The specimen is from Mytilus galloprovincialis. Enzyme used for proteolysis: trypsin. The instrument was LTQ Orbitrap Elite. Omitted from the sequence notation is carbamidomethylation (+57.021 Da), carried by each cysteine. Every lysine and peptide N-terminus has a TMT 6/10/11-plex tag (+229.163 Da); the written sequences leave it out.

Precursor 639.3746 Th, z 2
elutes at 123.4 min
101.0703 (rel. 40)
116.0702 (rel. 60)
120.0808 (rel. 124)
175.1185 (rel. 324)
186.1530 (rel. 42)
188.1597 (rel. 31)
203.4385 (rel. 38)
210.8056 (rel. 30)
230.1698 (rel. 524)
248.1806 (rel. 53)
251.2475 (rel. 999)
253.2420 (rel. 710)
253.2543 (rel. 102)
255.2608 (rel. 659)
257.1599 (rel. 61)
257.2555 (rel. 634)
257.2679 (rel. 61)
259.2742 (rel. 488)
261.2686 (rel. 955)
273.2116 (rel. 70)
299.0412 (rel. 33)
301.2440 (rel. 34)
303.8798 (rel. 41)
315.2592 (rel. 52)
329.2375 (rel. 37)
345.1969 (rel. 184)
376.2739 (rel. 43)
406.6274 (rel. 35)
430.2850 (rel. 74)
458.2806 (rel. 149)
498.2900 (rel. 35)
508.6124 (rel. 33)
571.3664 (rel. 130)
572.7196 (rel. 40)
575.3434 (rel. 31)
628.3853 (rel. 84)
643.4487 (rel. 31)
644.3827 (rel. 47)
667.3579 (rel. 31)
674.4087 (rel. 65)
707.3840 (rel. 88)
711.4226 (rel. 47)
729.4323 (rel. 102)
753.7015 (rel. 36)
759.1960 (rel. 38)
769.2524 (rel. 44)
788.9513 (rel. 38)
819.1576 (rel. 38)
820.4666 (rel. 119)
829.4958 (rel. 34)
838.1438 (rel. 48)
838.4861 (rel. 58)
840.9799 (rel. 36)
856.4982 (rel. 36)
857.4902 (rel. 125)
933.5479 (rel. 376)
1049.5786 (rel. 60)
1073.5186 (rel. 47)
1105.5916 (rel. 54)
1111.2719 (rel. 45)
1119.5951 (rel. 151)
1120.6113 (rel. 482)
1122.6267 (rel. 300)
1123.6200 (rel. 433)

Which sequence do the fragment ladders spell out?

The precursor ion at m/z 639.3746 carries charge 2+, so its neutral mass is 1276.735 Da.

With water plus a proton (19.018) as the starting point, the y ladder from the C-terminus reads:
y1 175.1185: +156.1007 = R
y(n) 707.3840: +532.2655 = a gap of unknown composition
y(n) 820.4666: +113.0826 = L/I
y(n) 933.5479: +113.0813 = L/I
Gap between the last y ion and the whole peptide (MH+): 344.19 = D with the terminal +229.16

b ions read from the N-terminal end; the starting point is a proton (1.007):
b1 345.1969: +344.1896 = D with the terminal +229.16
b2 458.2806: +113.0837 = L/I
b3 571.3664: +113.0858 = L/I
b4 628.3853: +57.0189 = G
b5 729.4323: +101.0470 = T
b6 857.4902: +128.0579 = Q
MH+ - H2O - last b ion: 402.24 = a gap of unknown composition

Given the precursor mass, the b ion at 857.4902 and the y ion at 175.1185 break bonds that are 246.14 apart: a gap, perhaps F + V

Partial sequence: DLLGTQ[246.14 Da]R. Each L may be isoleucine.

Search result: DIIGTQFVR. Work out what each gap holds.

The gap of 246.14 is FV, calculated 246.137.
Whole peptide: calculated 1276.734 Da, measured 1276.735.

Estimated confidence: high, 99%
Fragment annotation: 175.1185: y1+ +R | 707.3840: y6+ | 820.4666: y7+ +I | 933.5479: y8+ +I | 345.1969: b1+ +D | 458.2806: b2+ +I | 571.3664: b3+ +I | 628.3853: b4+ +G | 729.4323: b5+ +T | 857.4902: b6+ +Q | 257.1599: y2-NH3+ | 711.4226: b5-H2O+ | 430.2850: a2+ | 829.4958: a6+ | 101.0703: imm. Q | 120.0808: imm. F | 230.1698: intact tag